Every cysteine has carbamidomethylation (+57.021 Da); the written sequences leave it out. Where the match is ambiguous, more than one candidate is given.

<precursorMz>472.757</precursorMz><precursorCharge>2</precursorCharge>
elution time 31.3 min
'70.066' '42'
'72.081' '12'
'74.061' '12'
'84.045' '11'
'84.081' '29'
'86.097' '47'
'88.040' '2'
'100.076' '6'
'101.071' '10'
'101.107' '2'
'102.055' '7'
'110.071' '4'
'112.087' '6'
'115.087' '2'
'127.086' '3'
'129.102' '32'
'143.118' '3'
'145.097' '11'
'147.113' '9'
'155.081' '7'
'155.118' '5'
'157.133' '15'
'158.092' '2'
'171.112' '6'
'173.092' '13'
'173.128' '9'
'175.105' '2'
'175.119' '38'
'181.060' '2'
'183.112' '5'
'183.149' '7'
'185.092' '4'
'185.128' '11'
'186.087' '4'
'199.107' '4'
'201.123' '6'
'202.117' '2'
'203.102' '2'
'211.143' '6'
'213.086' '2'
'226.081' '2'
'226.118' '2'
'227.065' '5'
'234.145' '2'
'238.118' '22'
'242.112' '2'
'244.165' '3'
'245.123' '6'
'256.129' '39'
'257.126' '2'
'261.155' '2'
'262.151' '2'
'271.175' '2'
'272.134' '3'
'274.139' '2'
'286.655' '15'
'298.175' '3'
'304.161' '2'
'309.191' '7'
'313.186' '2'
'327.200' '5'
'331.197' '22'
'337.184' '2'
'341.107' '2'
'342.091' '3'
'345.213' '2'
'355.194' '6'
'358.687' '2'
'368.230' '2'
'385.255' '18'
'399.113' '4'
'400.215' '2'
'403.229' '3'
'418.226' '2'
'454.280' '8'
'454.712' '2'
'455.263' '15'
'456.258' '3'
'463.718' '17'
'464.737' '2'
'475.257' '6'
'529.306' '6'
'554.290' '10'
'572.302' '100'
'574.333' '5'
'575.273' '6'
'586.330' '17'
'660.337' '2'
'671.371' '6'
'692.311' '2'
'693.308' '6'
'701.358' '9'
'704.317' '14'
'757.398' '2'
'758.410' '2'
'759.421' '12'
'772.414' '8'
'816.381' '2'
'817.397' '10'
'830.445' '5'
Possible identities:
- ATTVPGSPSK | confident
Calculated monoisotopic mass: 943.4975 Da
Bond coverage: 7 of 9
Neutral mass: 943.499 Da
Stretches of unproven order: A1-T2, P5-G6
Assignments:
* 70.066 = immonium P
* 72.081 = immonium V
* 74.061 = immonium T
* 84.081 = immonium K-NH3
* 101.107 = immonium K
* 129.102 = y1-H2O
* 145.097 = a2
* 147.113 = y1
* 155.081 = b2-H2O
* 173.092 = b2
* 234.145 = y2
* 242.112 = PGS internal
* 256.129 = b3-H2O
* 274.139 = b3
* 286.655 = y6²⁺
* 298.175 = TVP internal
* 313.186 = y3-H2O
* 331.197 = y3
* 355.194 = b4-H2O
* 400.215 = y4-H2O
* 418.226 = y4
* 554.290 = y6-H2O
* 572.302 = y6
* 671.371 = y7
* 772.414 = y8

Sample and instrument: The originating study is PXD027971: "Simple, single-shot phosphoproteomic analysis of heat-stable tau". The study's record names Macaca mulatta and Rattus norvegicus. The digestion used trypsin. Which instrument? Q Exactive.